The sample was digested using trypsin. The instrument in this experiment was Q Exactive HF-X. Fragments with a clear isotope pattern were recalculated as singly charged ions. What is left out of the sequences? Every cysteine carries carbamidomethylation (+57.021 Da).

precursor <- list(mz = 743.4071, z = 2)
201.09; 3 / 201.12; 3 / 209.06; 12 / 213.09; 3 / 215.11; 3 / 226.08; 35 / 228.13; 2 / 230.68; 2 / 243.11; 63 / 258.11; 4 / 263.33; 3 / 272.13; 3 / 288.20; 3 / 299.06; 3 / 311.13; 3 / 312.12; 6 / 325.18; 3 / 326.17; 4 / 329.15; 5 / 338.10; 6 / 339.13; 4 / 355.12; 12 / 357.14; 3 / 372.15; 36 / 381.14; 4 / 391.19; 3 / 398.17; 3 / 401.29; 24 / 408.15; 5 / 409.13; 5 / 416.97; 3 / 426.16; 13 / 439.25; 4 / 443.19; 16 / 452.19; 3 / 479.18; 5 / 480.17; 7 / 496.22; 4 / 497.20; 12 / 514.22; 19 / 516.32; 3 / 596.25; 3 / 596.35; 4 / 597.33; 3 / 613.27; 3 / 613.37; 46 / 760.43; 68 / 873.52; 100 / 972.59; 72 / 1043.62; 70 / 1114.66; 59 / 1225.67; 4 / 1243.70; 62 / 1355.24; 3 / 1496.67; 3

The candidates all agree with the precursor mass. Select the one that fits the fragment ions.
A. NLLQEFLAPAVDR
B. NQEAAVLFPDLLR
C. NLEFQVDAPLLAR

NQEAAVLFPDLLR, choice B.

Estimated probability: 99%
Marked peaks: 201.09 int EA; 213.09 int PD; 215.11 a2; 226.08 b2-NH3; 243.11 b2; 258.11 int QE; 288.20 y2; 311.13 int QEA-H2O; 326.17 int PDL; 329.15 int QEA; 355.12 b3-NH3; 372.15 b3; 401.29 y3; 426.16 b4-NH3; 439.25 int PDLL; 443.19 b4; 496.22 b5-H2O; 497.20 b5-NH3; 514.22 b5; 516.32 y4; 613.37 y5; 760.43 y6; 873.52 y7; 972.59 y8; 1043.62 y9; 1114.66 y10; 1243.70 y11